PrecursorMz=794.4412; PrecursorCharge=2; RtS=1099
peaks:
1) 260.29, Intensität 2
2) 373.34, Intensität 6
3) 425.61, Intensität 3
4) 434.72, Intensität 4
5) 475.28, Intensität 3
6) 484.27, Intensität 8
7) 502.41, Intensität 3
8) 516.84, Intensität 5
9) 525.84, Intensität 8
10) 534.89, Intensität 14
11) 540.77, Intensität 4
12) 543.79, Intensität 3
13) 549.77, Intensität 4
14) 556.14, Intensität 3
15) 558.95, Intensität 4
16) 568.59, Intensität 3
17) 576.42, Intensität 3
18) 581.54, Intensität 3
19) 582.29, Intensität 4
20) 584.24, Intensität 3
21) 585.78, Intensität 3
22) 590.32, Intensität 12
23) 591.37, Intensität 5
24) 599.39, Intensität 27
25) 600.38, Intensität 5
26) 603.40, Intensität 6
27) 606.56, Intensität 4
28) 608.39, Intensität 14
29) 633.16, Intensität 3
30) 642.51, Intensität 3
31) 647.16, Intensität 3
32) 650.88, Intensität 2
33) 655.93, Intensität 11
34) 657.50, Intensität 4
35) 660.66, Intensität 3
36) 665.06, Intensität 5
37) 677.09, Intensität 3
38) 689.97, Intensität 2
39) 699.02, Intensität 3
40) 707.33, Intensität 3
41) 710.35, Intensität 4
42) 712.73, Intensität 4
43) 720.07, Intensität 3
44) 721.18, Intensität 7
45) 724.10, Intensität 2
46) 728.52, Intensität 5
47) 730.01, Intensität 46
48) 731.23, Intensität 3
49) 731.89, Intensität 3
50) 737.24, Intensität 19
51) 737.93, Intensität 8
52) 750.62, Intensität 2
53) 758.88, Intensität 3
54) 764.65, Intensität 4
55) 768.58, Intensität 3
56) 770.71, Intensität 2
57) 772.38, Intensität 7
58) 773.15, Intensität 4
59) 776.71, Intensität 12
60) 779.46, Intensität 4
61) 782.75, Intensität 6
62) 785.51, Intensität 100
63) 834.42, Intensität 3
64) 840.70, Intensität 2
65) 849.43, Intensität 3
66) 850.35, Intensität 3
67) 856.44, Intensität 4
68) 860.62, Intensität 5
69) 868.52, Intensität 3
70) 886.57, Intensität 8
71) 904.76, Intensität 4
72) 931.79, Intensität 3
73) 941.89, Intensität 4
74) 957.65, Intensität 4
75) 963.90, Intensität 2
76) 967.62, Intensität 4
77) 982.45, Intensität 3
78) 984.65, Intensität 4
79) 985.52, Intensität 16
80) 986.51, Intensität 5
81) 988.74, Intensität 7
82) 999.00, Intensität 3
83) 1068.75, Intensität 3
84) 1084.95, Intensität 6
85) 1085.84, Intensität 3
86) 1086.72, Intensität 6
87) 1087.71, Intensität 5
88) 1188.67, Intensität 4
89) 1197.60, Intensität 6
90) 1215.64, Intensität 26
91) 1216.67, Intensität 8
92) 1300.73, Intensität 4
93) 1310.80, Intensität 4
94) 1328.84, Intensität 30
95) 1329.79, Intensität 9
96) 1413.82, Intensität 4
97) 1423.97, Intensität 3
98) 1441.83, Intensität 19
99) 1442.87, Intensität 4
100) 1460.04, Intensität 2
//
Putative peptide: EGGRTVGAGTVTEIIK (99%)
Modified residues: none; Elemental formula: C67H118N20O24; Error: +3.2 ppm; Bonds covered: 10 of 15; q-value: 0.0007; Species: Mesomycoplasma hyopneumoniae; Neutral mass: 1586.868 Da
Annotation: 260.29 (y2); 373.34 (y3); 502.41 (y4); 599.39 (b13-H2O++); 603.40 (y5); 608.39 (b13++); 655.93 (b14-H2O++); 657.50 (b7); 728.52 (b8); 730.01 (y15++); 860.62 (y8); 868.52 (b10-H2O); 886.57 (b10); 931.79 (y9); 967.62 (b11-H2O); 985.52 (b11); 986.51 (b11 iso1); 988.74 (y10); 1086.72 (b12); 1197.60 (b13-H2O); 1215.64 (b13); 1216.67 (b13 iso1); 1310.80 (b14-H2O); 1328.84 (b14); 1329.79 (b14 iso1); 1441.83 (b15); 1442.87 (b15 iso1)

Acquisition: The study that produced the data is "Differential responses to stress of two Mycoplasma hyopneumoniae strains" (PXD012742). Species in the dataset: Mesomycoplasma hyopneumoniae J and Mesomycoplasma hyopneumoniae 7448. Conditions of this sample: strain: 7448; treatment: control (no stress). Peptides were produced with trypsin as the protease. Instrument: LTQ Orbitrap Elite, CID. Low-resolution MS/MS; allow 0.5 m/z on fragment masses.